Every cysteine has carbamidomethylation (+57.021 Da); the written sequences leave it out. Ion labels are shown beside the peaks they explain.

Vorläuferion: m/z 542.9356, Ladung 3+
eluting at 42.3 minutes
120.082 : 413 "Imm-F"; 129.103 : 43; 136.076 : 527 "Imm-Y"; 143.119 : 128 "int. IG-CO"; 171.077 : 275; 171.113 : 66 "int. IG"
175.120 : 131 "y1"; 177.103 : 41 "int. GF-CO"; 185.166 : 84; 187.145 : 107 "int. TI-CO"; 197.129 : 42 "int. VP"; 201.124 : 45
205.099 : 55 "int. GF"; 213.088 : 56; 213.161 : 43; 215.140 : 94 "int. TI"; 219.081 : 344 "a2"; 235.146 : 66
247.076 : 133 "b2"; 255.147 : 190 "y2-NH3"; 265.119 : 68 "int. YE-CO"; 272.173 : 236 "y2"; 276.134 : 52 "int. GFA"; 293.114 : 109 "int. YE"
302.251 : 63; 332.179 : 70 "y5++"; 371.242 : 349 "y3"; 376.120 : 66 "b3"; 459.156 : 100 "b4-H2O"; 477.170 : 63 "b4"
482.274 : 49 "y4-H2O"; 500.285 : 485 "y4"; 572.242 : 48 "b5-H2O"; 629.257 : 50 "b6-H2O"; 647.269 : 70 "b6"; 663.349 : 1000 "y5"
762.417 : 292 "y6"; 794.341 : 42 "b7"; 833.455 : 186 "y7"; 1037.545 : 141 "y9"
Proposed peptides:
#1 DMETIGFAVYEVPR 0.99
Theoretical neutral mass: 1625.7759 Da; Explained intensity: 89%; Cleavages seen: 12 of 13; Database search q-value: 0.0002; Protein's organism: Equus caballus; Precursor neutral mass: 1625.785 Da; Order taken from the database: D1-M2

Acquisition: The analysed material came from Equus caballus. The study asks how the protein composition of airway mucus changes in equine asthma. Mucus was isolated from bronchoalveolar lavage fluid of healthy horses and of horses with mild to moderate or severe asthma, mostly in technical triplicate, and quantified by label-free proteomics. Conditions of this sample: material: airway mucus from bronchoalveolar lavage fluid; extract: Alcian Blue precipitated mucus pellet, FASP tryptic digest. The protease here was trypsin. The measurements used Q Exactive HF as the mass spectrometer and HCD for fragmentation.